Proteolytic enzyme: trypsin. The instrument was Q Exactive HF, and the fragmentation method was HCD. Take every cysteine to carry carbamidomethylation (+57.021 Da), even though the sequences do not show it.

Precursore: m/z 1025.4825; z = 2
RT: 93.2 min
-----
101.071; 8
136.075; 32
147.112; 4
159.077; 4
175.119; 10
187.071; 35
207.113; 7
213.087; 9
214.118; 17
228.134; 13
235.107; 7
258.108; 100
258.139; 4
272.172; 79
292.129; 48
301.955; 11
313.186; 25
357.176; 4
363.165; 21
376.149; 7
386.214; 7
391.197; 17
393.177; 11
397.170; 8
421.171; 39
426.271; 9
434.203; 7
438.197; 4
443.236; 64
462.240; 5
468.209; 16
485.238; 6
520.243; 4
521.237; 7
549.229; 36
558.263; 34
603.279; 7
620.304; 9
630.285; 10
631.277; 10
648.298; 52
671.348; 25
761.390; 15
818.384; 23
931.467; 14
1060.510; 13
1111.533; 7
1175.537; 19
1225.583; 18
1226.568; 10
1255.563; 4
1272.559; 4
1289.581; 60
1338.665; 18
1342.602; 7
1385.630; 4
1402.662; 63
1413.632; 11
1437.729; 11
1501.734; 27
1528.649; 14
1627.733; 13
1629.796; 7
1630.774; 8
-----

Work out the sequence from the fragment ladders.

Precursor at m/z 1025.4825 and 2+, hence neutral mass 2048.950 Da.

Stepping through the y ions from the C-terminus, beginning from water plus a proton (19.018):
y1 175.119: +156.101 = R
y2 272.172: +97.053 = P
y3 386.214: +114.042 = N
y4 443.236: +57.022 = G
y5 558.263: +115.027 = D
y6 671.348: +113.085 = L/I
y7 818.384: +147.036 = M(+15.99)
y8 931.467: +113.083 = L/I
y9 1060.510: +129.043 = E
y10 1175.537: +115.027 = D
y11 1289.581: +114.044 = N
y12 1402.662: +113.081 = L/I
y13 1501.734: +99.072 = V
y14 1629.796: +128.062 = Q
Delta mass, final y ion to intact peptide (MH+): 420.16 = a gap, not read here

b series (read from the N-terminus; start 1.007, a proton):
b? 187.071: +186.064 = possibly W, or A + D, or E + G (order not shown)
b? 258.108: +71.037 = A
b? 421.171: +163.063 = Y
b? 549.229: +128.058 = Q
b? 648.298: +99.069 = V
b? 761.390: +113.092 = L/I

What the steps support is [gap 186.064]AYQVLNDELM[Oxidation]LDGNPR; they leave the rest open. Leu and Ile weigh the same, so both are written L.

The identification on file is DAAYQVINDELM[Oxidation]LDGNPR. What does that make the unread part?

186.064 Da is DA, whose residues add up to 186.064.
The peptide's calculated mass is 2048.947 Da.

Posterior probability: 99%
Peak labels: 175.119: y(1) | 272.172: y(2) | 386.214: y(3) | 443.236: y(4) | 558.263: y(5) | 671.348: y(6) | 818.384: y(7) | 931.467: y(8) | 1060.510: y(9) | 1175.537: y(10) | 1289.581: y(11) | 1402.662: y(12) | 1501.734: y(13) | 1629.796: y(14) | 187.071: b(2) | 258.108: b(3) | 421.171: b(4) | 549.229: b(5) | 648.298: b(6) | 761.390: b(7) | 1111.533: y(10)-CH4SO | 1225.583: y(11)-CH4SO | 1272.559: y(11)-NH3 | 1338.665: y(12)-CH4SO | 1385.630: y(12)-NH3 | 1437.729: y(13)-CH4SO | 630.285: b(6)-H2O | 631.277: b(6)-NH3 | 159.077: a(2) | 393.177: a(4) | 521.237: a(5) | 620.304: a(6) | 207.113: AY-CO internal | 228.134: QV internal | 235.107: AY internal | 292.129: YQ internal | 363.165: AYQ internal | 391.197: YQV internal | 434.203: AAYQ internal | 101.071: Imm-Q | 136.075: Imm-Y